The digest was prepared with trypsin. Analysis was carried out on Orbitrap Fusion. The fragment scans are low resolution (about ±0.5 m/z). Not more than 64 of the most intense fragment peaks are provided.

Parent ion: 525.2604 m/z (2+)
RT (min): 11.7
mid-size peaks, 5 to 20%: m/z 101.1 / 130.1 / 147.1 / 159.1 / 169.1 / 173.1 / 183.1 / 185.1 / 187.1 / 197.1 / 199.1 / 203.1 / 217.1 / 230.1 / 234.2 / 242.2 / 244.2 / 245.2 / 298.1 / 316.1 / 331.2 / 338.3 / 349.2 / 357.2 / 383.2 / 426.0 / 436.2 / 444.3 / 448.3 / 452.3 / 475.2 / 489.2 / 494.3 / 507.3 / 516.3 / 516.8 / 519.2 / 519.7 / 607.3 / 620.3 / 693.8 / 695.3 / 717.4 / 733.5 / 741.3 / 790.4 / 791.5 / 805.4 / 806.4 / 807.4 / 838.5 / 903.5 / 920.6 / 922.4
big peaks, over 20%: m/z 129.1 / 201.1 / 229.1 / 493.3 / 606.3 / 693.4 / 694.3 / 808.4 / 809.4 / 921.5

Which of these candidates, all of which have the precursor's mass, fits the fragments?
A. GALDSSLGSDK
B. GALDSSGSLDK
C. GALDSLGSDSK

Answer: C (GALDSLGSDSK).

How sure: 99%
Assignments: 147.1 y1; 234.2 y2; 349.2 y3; 436.2 y4; 493.3 y5; 606.3 y6; 693.4 y7; 808.4 y8; 921.5 y9; 129.1 b2; 242.2 b3; 357.2 b4; 444.3 b5; 217.1 y2-NH3; 331.2 y3-H2O; 475.2 y5-H2O; 790.4 y8-H2O; 101.1 a2; 516.3 precursor-H2O++; 494.3 y5 isotope; 607.3 y6 isotope; 791.5 y8-H2O isotope; 809.4 y8 isotope; 922.4 y9 isotope